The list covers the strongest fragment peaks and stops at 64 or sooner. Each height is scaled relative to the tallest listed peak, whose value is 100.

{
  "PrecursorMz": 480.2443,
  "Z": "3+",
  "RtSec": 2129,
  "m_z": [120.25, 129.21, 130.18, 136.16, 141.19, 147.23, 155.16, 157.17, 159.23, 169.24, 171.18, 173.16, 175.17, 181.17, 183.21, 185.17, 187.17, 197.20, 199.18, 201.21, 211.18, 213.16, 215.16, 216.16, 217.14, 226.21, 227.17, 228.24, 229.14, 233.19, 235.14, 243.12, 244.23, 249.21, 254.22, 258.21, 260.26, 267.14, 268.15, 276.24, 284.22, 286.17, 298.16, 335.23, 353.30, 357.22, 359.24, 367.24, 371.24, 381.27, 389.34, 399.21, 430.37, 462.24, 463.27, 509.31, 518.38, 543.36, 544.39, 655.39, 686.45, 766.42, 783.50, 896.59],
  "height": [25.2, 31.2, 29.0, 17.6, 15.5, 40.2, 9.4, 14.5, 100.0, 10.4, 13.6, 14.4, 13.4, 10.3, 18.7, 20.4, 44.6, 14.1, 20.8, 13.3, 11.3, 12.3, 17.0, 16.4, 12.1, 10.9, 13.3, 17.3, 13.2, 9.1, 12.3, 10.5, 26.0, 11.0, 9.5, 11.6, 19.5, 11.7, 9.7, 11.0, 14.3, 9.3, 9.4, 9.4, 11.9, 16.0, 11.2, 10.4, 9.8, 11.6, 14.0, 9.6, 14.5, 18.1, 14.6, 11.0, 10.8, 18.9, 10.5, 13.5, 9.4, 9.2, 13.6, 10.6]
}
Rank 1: DALNELQHELEK 99%
Mods: none | Chemical formula: C61H99N17O23 | Theoretical neutral mass: 1437.7100 Da | Error: +0.8 ppm | Matched intensity: 32% | Backbone bonds with an ion: 8 of 11 | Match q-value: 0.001 | Protein match: UTP--glucose-1-phosphate uridylyltransferase (412069, A0A7M7GWK7) | Precursor neutral mass: 1437.711 Da
Fragment matches: {"147.23": "y1 +K", "276.24": "y2 +E", "389.34": "y3 +L", "518.38": "y4 +E", "655.39": "y5 +H", "783.50": "y6 +Q", "896.59": "y7 +L", "187.17": "b2 +DA", "543.36": "b5 +LNE", "129.21": "y1-H2O", "258.21": "y2-H2O", "169.24": "b2-H2O", "159.23": "a2"}

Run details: organism=Apis mellifera. Hemolymph hemocytes pelleted, washed with EDTA-DPBS or EDTA-ABC, cell-surface shaving with trypsin 1 h at 37°C, supernatant further digested 16 h, Omix tip cleanup; nano LC (uPAC column) on Orbitrap Exploris 240, 60 min DDA shotgun. Conditions of this sample: material: hemocytes; extract: cell-surface tryptic shaving peptides. Cleavage enzyme: trypsin. Run on Orbitrap Exploris 240, fragmented with HCD. The fragment scans are low resolution (about ±0.5 m/z).